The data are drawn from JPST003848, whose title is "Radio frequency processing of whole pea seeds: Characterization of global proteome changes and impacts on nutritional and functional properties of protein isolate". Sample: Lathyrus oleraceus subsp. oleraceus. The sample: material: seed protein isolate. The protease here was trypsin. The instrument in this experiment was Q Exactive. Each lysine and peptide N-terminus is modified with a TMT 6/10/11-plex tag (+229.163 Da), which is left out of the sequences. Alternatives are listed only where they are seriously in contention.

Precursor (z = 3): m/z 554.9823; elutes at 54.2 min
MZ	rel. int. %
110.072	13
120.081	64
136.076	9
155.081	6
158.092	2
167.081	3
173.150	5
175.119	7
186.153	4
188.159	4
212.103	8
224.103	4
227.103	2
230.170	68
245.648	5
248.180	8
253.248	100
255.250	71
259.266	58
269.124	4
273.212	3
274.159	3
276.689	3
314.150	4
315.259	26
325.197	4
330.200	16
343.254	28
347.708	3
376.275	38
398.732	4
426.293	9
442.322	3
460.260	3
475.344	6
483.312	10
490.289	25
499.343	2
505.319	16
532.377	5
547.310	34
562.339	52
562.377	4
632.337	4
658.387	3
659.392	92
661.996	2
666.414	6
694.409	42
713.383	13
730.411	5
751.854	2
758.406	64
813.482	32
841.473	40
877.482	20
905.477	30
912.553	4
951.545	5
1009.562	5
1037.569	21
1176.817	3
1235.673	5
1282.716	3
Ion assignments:
y4	659.392
cleaved tag	230.170
immonium F	120.081
b5	758.406
y3	562.339
b5-CH4SO	694.409
b6-CH4SO	841.473
y1	376.275
b3	547.310
b6	905.477
b1	343.254
a1	315.259
b2	490.289
a6	877.482
y2	505.319
y4 2+	330.200
b3-CH4SO	483.312
b2-CH4SO	426.293
internal PN	212.103
internal GP	155.081
a5	730.411
internal GPN	269.124
Possible sequences:
  IM[Oxidation]GPNFVPGEK - firm, 99%
Modified residues: oxidation on M2 | Chemical formula: C70[13C]8H125N15[15N]2O20S | Error: +2.0 ppm | Bond coverage: 9 of 10 | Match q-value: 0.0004 | Precursor neutral mass: 1661.925 Da